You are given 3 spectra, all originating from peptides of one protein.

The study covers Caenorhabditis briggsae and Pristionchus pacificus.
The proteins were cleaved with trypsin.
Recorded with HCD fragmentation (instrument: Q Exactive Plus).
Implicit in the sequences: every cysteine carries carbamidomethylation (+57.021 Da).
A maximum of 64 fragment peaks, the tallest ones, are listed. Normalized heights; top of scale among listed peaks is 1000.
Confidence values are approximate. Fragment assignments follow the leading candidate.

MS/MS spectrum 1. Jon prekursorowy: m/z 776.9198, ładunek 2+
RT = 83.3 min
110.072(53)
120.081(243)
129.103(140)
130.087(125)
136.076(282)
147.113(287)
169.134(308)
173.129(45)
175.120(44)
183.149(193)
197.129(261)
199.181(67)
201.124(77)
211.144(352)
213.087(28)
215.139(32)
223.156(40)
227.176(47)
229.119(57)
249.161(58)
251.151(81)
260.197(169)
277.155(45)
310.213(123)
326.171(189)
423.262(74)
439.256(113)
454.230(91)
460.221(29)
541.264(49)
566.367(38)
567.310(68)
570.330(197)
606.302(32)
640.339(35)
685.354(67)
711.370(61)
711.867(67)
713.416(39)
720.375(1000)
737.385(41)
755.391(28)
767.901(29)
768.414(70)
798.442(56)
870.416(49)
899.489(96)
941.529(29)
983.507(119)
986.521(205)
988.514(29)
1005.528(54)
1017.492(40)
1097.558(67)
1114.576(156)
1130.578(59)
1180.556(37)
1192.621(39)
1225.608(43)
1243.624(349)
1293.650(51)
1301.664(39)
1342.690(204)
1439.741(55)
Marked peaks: 147.11 -> y1 +K | 260.20 -> y2 +I | 423.26 -> y3 +Y | 570.33 -> y4 +F | 685.35 -> y5 +D | 798.44 -> y6 +L | 899.49 -> y7 +T | 986.52 -> y8 +S | 1114.58 -> y9 +Q | 1243.62 -> y10 +E | 1342.69 -> y11 +V | 1439.74 -> y12 +P | 720.38 -> y12++ | 211.14 -> b2 +IP | 310.21 -> b3 +V | 439.26 -> b4 +E | 567.31 -> b5 +Q | 755.39 -> b7 +ST | 983.51 -> b9 +LD | 1130.58 -> b10 +F | 129.10 -> y1-H2O | 130.09 -> y1-NH3 | 1097.56 -> y9-NH3 | 1225.61 -> y10-H2O | 711.37 -> y12-H2O++ | 711.87 -> y12-NH3++ | 737.39 -> b7-H2O | 183.15 -> a2 | 169.13 -> internal PV-CO | 197.13 -> internal PV | 201.12 -> internal VE-CO | 215.14 -> internal TL | 229.12 -> internal VE | 249.16 -> internal YI-CO | 277.16 -> internal YI | 326.17 -> internal PVE | 454.23 -> internal PVEQ | 541.26 -> internal PVEQS | 120.08 -> immonium F | 136.08 -> immonium Y
Suggested sequence: IPVEQSTLDFYIK
Posterior probability: 99%

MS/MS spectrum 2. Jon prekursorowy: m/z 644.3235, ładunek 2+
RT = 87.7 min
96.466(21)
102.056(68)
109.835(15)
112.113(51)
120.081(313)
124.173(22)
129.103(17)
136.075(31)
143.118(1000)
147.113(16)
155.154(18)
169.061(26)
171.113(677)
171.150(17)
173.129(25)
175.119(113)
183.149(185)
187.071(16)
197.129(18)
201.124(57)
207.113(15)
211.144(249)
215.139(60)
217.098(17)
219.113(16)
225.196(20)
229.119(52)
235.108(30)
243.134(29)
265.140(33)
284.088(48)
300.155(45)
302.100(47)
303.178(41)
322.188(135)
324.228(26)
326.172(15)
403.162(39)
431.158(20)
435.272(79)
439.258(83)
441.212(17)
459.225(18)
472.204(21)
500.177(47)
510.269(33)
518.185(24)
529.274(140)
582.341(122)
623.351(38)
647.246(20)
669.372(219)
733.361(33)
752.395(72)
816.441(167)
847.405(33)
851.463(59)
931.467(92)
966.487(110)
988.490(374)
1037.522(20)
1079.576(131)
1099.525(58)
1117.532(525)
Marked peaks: 175.12 -> y1 +R | 322.19 -> y2 +F | 435.27 -> y3 +I | 582.34 -> y4 +F | 669.37 -> y5 +S | 816.44 -> y6 +F | 931.47 -> y7 +D | 988.49 -> y8 +G | 1117.53 -> y9 +E | 171.11 -> b2 +AV | 300.16 -> b3 +E | 472.20 -> b5 +GD | 1099.53 -> y9-H2O | 143.12 -> a2 | 169.06 -> internal EG-H2O | 187.07 -> internal EG | 201.12 -> internal VE-CO | 207.11 -> internal FS-CO | 217.10 -> internal FS-H2O | 229.12 -> internal VE | 235.11 -> internal FS | 284.09 -> internal EGD-H2O | 302.10 -> internal EGD | 102.06 -> immonium E | 120.08 -> immonium F
Suggested sequence: AVEGDFSFIFR
Posterior probability: 99%

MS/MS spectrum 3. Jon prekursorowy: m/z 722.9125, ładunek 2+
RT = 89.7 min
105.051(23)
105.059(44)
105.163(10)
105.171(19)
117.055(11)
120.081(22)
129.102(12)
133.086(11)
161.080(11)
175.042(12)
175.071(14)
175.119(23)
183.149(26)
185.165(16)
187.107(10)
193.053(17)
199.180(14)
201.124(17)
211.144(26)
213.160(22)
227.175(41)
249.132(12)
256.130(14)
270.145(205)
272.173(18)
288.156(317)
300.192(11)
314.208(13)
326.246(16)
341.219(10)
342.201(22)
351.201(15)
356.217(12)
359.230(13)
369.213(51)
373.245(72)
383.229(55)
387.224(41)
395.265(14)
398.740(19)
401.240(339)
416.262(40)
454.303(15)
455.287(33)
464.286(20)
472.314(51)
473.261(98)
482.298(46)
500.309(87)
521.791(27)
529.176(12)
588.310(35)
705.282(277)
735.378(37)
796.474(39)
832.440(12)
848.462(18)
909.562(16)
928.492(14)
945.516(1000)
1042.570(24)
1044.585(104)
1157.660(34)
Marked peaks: 175.12 -> y1 +R | 416.26 -> y3 +QL | 588.31 -> y5 +GD | 735.38 -> y6 +F | 848.46 -> y7 +L | 945.52 -> y8 +P | 473.26 -> y8++ | 1044.59 -> y9 +V | 1157.66 -> y10 +L | 175.07 -> b2 +SS | 288.16 -> b3 +L | 401.24 -> b4 +L | 500.31 -> b5 +V | 928.49 -> y8-NH3 | 270.15 -> b3-H2O | 383.23 -> b4-H2O | 482.30 -> b5-H2O | 373.25 -> a4 | 472.31 -> a5 | 183.15 -> internal PL-CO | 185.17 -> internal LV-CO | 199.18 -> internal LL-CO | 201.12 -> internal SL | 211.14 -> internal PL | 213.16 -> internal LV | 227.18 -> internal LL | 314.21 -> internal SLL | 326.25 -> internal LLV | 120.08 -> immonium F
Suggested sequence: SSLLVPLFGDQLR
Posterior probability: 99%

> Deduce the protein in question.
glucuronosyltransferase (WBGene00112128, A0A2A6CJ53, Pristionchus pacificus).